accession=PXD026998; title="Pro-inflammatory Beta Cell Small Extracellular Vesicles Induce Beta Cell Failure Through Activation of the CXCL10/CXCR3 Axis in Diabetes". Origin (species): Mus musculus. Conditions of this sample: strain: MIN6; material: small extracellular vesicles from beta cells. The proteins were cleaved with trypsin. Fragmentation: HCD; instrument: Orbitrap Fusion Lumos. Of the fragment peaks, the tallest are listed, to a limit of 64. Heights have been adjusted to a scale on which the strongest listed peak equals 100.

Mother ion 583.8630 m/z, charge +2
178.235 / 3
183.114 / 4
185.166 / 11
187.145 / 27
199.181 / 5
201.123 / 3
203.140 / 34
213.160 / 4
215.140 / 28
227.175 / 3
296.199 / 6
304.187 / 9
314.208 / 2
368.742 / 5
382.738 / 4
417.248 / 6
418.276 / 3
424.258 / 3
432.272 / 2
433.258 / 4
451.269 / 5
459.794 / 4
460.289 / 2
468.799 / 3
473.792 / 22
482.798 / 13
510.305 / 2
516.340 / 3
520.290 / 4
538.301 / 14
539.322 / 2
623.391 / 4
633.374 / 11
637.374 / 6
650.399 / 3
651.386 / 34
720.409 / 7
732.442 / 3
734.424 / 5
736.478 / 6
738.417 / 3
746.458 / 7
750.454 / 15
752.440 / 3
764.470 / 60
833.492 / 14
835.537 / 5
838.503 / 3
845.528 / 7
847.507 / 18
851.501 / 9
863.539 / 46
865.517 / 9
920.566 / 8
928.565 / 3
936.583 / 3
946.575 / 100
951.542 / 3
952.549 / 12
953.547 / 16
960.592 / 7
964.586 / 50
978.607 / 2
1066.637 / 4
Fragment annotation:
946.575 → b9-18
764.470 → b7
964.586 → b9
863.539 → b8
651.386 → b6
203.140 → y2
215.140 → internal-TL
187.145 → internal-TL-28
473.792 → b9-18^2
538.301 → b5
482.798 → b9^2
633.374 → b6-18
185.166 → internal-LV-28
304.187 → y3
845.528 → b8-18
746.458 → b7-18
736.478 → a7
296.199 → b3-18
451.269 → b4
199.181 → a2
835.537 → a8
213.160 → internal-LV
183.114 → internal-LS-18
433.258 → b4-18
382.738 → b7^2
623.391 → a6
520.290 → b5-18
516.340 → y5
227.175 → b2
201.123 → internal-LS
432.272 → b8^2
314.208 → b3
510.305 → a5
Matches: {"LLSHSLLVTLA": "99%"}
Mods: none; Mass error: +3.8 ppm; Intensity explained: 74%; Bond coverage: 8 of 10; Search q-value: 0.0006; Protein's organism: Bos taurus; Cleavage: one end was not made by the enzyme; Stretches of unproven order: L10-A11